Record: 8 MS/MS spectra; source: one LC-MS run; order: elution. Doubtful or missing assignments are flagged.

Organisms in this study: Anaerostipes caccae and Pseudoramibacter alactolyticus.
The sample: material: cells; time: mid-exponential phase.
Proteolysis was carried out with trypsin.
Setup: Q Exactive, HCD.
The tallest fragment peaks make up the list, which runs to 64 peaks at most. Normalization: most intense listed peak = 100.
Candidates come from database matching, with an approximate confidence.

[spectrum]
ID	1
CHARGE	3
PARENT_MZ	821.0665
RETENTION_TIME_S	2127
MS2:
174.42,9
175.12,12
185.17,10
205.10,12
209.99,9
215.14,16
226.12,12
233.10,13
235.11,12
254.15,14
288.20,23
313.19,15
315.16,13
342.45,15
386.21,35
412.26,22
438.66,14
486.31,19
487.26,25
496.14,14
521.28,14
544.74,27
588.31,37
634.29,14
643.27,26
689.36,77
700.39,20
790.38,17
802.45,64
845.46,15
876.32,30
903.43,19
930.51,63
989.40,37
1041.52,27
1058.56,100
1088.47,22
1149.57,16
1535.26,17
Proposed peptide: N(+0.98)GEKDNGC(+57.02)IVNTVQQITTTPNR isolated at M+1 (0.50); NGEKDN(+0.98)GC(+57.02)IVNTVQQITTTPNR isolated at M+1 (0.40)
Organism: Anaerostipes caccae
Measured neutral mass: 2460.178 Da (M+1 peak)
Peak identities for the leading candidate: 175.12 y1, 215.14 int IT, 315.16 int GEK, 386.21 y3, 438.66 b8²⁺, 487.26 y4, 521.28 y9-NH3²⁺, 544.74 b10²⁺, 588.31 y5, 643.27 b12-H2O²⁺, 689.36 y6, 802.45 y7, 876.32 b8, 930.51 y8, 989.40 b9, 1041.52 y9-NH3, 1058.56 y9, 1088.47 b10

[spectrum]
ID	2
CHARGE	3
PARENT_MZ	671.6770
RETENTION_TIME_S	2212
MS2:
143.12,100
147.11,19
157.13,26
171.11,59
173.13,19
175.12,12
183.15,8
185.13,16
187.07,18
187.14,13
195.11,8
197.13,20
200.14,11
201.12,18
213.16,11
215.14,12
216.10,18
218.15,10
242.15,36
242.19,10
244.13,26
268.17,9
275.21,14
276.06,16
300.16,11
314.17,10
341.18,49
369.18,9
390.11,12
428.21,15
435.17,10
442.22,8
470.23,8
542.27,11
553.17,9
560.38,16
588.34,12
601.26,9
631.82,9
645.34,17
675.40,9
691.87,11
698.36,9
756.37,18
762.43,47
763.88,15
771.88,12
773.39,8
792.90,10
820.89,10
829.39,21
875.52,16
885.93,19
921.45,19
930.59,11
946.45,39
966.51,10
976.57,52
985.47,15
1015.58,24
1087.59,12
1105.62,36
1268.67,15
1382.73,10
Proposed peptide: GIALDC(+57.02)NYETISDATLKK isolated at M+1 (0.99)
Mods: carbamidomethylation on C6
Elemental formula: C86H142N22O31S
Organism: Anaerostipes caccae
Measured neutral mass: 2012.009 Da (M+1 peak)
Order not shown by the fragments: G1-I2, A14-L16
Peak identities: 143.12 a2, 147.11 y1, 157.13 int IA-CO, 171.11 b2, 173.13 int IS-CO, 185.13 int IA, 187.07 int DA, 187.14 int TI-CO, 197.13 int TI-H2O, 201.12 int IS, 215.14 int TI, 242.15 b3, 242.19 int LK, 275.21 y2, 276.06 int DC(+57.02), 300.16 int ALD, 390.11 int DC(+57.02)N, 553.17 int DC(+57.02)NY, 560.38 y5, 675.40 y6, 691.87 y12²⁺, 762.43 y7, 771.88 y13²⁺, 829.39 y14²⁺, 875.52 y8, 885.93 y15²⁺, 921.45 y16²⁺, 976.57 y9, 1087.59 y10-H2O, 1105.62 y10, 1268.67 y11, 1382.73 y12

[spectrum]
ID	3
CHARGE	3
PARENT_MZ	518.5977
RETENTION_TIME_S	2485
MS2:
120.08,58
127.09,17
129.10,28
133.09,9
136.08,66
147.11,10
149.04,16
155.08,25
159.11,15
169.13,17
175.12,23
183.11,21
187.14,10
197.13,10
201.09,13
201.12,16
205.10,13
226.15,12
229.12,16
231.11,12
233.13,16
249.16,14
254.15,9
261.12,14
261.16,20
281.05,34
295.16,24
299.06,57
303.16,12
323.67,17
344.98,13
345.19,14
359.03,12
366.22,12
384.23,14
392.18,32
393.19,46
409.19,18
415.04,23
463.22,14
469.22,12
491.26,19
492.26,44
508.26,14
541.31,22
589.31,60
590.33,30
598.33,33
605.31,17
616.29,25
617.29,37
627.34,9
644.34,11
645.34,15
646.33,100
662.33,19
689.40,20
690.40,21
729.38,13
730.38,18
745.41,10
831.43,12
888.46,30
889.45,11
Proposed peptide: LDYLAESVGPVSM(+15.99)R isolated at M+1 (0.75); LDYLAESVGP(+15.99)VSMR isolated at M+1 (0.05)
Organism: Anaerostipes caccae
Measured neutral mass: 1552.771 Da (M+1 peak)
Peak identities for the leading candidate: 136.08 immonium Y, 175.12 y1, 201.12 a2, 205.10 y3²⁺, 229.12 b2, 303.16 y5²⁺, 345.19 y3-CH4SO, 392.18 b3, 409.19 y3, 508.26 y4, 541.31 y5-CH4SO, 598.33 y6-CH4SO, 605.31 y5, 662.33 y6

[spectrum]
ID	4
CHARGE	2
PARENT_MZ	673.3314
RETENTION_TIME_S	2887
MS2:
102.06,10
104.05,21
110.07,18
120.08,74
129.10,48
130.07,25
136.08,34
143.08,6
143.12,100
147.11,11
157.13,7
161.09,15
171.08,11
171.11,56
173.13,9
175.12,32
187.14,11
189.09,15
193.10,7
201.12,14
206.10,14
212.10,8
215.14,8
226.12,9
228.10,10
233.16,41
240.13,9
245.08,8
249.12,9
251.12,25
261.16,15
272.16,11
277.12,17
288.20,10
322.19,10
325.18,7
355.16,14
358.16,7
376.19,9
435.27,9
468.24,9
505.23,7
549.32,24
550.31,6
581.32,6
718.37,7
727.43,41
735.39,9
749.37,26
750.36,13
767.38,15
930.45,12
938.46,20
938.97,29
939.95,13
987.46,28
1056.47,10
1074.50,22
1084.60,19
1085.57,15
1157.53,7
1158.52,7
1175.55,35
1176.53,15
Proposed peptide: AVTSGYW(+31.99)NLFR (0.90)
Mods: dioxidation on W7
Elemental formula: C62H88N16O18
Organism: Anaerostipes caccae
Measured neutral mass: 1344.648 Da
Order not shown by the fragments: A1-V2
Peak identities: 120.08 immonium F, 136.08 immonium Y, 143.12 a2, 161.09 int TS-CO, 171.08 int TS-H2O, 171.11 b2, 173.13 int VT-CO, 175.12 y1, 189.09 int TS, 201.12 int VT, 233.16 int LF-CO, 261.16 int LF, 272.16 b3, 322.19 y2, 435.27 y3, 549.32 y4, 750.36 y5-NH3, 767.38 y5, 930.45 y6, 987.46 y7, 1074.50 y8, 1157.53 y9-H2O, 1158.52 y9-NH3, 1175.55 y9

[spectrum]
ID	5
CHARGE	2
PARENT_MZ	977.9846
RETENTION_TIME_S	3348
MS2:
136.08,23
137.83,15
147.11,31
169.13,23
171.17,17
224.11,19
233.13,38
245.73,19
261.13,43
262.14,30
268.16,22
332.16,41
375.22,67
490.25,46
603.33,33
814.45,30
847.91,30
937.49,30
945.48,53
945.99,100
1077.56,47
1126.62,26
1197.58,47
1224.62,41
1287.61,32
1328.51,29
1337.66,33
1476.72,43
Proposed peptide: M(+15.99)IAFNHFNFNVLDLDK isolated at M+1 (0.75); M(+15.99)IAFN(+0.98)HFNFNVLDLDK (0.20)
Organism: Anaerostipes caccae
Measured neutral mass: 1953.955 Da (M+1 peak)
Peak identities for the leading candidate: 147.11 y1, 233.13 a2, 261.13 b2, 262.14 y2, 268.16 b3-CH4SO, 332.16 b3, 375.22 y3, 490.25 y4, 603.33 y5, 945.48 prec-CH4SO²⁺, 1077.56 y9, 1224.62 y10

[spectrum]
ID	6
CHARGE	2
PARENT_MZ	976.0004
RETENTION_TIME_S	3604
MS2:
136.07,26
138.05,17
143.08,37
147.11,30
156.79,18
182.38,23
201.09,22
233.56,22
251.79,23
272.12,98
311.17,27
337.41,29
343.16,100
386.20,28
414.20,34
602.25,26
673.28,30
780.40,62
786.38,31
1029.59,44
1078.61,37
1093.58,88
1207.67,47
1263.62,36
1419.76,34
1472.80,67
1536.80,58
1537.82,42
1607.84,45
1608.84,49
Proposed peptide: AAEAAGSDALSLINTLTGM(+15.99)K isolated at M+1 (0.90)
Mods: oxidation on M19
Elemental formula: C81H140N22O31S
Organism: Anaerostipes caccae
Measured neutral mass: 1949.986 Da (M+1 peak)
Order not shown by the fragments: G6-D8, A9-L10, S11-I13, N14-M19
Peak identities: 143.08 b2, 147.11 y1, 201.09 int AE, 272.12 b3, 343.16 b4, 386.20 a5, 414.20 b5, 673.28 b8, 780.40 y7, 1029.59 y10-CH4SO, 1093.58 y10, 1472.80 y15-CH4SO, 1536.80 y15, 1607.84 y16, 1608.84 y16 M+1

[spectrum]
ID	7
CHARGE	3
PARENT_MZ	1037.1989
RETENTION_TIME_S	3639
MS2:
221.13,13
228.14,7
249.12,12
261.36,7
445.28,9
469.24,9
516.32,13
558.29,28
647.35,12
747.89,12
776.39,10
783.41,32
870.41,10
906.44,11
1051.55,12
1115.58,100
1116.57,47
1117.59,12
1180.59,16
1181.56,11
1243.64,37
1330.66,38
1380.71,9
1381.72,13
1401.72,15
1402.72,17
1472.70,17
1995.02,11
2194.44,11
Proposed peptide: TFIDGIHPAVESLNAAAASGAPLEEMAAGAVK isolated at M+1 (0.90)
Mods: none
Elemental formula: C136H218N36O45S
Organism: Anaerostipes caccae
Measured neutral mass: 3108.575 Da (M+1 peak)
Order not shown by the fragments: T1-F2, I3-I6, H7-V10, S12-L13, G20-A21, P22-E24, E25-M26, A28-K32
Peak identities: 221.13 a2, 228.14 int LN, 249.12 b2, 445.28 y5, 516.32 y6, 558.29 y11²⁺, 647.35 b6, 747.89 b14²⁺, 776.39 y8, 783.41 b15²⁺, 1051.55 b10, 1115.58 y11, 1180.59 b11, 1243.64 y13, 1330.66 y14, 1380.71 b13, 1381.72 b13 M+1, 1401.72 y15, 1402.72 y15 M+1

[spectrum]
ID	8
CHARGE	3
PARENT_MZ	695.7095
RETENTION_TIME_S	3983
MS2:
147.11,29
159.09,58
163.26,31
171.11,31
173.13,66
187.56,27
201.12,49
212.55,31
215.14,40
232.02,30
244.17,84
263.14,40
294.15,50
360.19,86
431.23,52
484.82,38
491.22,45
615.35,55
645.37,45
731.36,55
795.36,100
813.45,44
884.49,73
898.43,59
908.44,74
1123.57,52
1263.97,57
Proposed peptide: ISFIATLPYGILGDTDIM(+15.99)K isolated at M+1 (0.90)
Mods: oxidation on M18
Elemental formula: C96H154N20O29S
Organism: Anaerostipes caccae
Measured neutral mass: 2084.107 Da (M+1 peak)
Order not shown by the fragments: I1-S2, F3-I11, G13-I17
Peak identities: 147.11 y1, 173.13 a2, 201.12 b2, 294.15 y2, 615.35 b6-H2O, 731.36 y7-CH4SO, 795.36 y7, 908.44 y8